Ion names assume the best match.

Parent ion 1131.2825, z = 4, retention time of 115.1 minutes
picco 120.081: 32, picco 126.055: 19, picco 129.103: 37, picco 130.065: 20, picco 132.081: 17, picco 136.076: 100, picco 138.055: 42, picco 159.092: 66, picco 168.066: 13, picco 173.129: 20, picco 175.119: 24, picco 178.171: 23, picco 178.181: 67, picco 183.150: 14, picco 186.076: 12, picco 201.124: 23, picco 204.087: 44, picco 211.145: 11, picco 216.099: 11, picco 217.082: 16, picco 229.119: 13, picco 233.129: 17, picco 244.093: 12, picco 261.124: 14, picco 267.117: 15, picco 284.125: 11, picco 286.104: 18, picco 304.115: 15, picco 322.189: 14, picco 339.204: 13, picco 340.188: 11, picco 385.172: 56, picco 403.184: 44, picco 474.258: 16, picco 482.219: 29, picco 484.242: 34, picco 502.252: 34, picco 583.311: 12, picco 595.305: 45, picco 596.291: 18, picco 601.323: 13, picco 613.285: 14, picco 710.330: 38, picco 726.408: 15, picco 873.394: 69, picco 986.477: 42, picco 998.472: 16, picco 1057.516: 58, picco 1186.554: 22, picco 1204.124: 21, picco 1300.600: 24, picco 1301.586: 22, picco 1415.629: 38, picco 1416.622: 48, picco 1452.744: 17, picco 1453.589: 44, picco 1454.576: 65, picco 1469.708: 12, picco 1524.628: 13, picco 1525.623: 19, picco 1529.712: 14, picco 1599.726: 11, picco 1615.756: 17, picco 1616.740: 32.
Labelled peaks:
175.119,y1
322.189,y2
482.219,y3
595.305,y4
710.330,y5
873.394,y6
986.477,y7
1057.516,y8
1186.554,y9
1300.600,y10
1415.629,y11
1615.756,y13
403.184,b4
502.252,b5
601.323,b6
284.125,b3-H2O
385.172,b4-H2O
484.242,b5-H2O
583.311,b6-H2O
474.258,a5
173.129,TV-CO internal
201.124,TV internal
216.099,NT internal
217.082,DT internal
229.119,VE internal
233.129,PY-CO internal
244.093,EN internal
261.124,PY internal
286.104,SDT-H2O internal
304.115,SDT internal
120.081,immonium F
136.076,immonium Y
1416.622,y11 isotope
Candidates:
1) VSDTVVEPYN(deam)ATLSVHQLVENTDETYSIDNEALYDIC(cam)FR via the M+1 peak	40%
2) VSDTVVEPYNATLSVHQ(deam)LVENTDETYSIDNEALYDIC(cam)FR via the M+1 peak	10%
3) VSDTVVEPYNATLSVHQ(deam)LVENTDETYSIDN(deam)EALYDIC(cam)FR	5%
4) VSDTVVEPYN(deam)ATLSVHQ(deam)LVENTDETYSIDNEALYDIC(cam)FR	5%

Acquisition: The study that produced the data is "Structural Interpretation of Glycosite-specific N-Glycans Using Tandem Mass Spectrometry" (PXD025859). Proteins were cut into peptides with trypsin. The spectra come from Orbitrap Fusion Lumos, and fragmentation was by HCD.